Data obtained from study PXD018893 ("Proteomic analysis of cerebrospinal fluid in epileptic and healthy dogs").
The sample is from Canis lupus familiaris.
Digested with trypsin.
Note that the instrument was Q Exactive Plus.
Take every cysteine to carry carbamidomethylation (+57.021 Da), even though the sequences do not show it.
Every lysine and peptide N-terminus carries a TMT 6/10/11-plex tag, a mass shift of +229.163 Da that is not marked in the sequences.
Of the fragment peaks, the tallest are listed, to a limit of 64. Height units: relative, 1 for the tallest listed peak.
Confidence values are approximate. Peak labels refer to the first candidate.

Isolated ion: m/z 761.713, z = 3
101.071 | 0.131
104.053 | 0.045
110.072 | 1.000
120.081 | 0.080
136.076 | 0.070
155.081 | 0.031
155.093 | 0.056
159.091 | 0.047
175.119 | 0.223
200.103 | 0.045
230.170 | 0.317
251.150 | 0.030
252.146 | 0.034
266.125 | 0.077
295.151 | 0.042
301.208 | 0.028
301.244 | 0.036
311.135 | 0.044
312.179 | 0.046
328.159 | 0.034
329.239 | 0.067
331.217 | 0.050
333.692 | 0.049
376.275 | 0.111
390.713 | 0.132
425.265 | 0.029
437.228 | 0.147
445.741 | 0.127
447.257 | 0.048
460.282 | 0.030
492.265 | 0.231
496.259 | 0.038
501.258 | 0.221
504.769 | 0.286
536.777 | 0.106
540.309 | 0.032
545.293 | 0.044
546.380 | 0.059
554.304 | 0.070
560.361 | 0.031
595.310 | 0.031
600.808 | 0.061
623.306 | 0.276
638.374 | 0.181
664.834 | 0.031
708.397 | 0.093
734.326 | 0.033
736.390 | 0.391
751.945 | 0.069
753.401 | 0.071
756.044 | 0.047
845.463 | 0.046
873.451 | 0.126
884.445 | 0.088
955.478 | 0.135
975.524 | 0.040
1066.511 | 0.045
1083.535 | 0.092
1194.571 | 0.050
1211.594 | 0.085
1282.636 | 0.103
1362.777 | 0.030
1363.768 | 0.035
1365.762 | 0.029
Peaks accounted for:
  101.071 Imm-Q
  104.053 Imm-M
  110.072 Imm-H
  120.081 Imm-F
  175.119 y1
  200.103 int. QA
  230.170 tag ion
  251.150 int. IH
  266.125 int. HQ
  295.151 y2-NH3
  312.179 y2
  328.159 int. QAQ
  425.265 y3
  437.228 b5++
  492.265 b2
  501.258 b6++
  536.777 b7++
  595.310 a3
  600.808 b8++
  623.306 b3
  638.374 y5
  664.834 b9++
  708.397 a4
  736.390 b4
  753.401 y6
  756.044 parent-NH3+++
  873.451 b5
  884.445 y7
  955.478 y8
  1066.511 y9-NH3
  1083.535 y9
  1194.571 y10-NH3
  1211.594 y10
  1282.636 y11
Suggested sequence: FDMIHQAQQAMDVNLHR - 99%
Chemical formula: C95[13C]4H156N29[15N]O28S2; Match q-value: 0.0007; Protein: Clusterin (CLU, P25473); Taxon: Canis lupus; Measured neutral mass: 2282.117 Da; Specificity: one end was not made by the enzyme; Residues the ladder does not order: F1-D2, V13-N14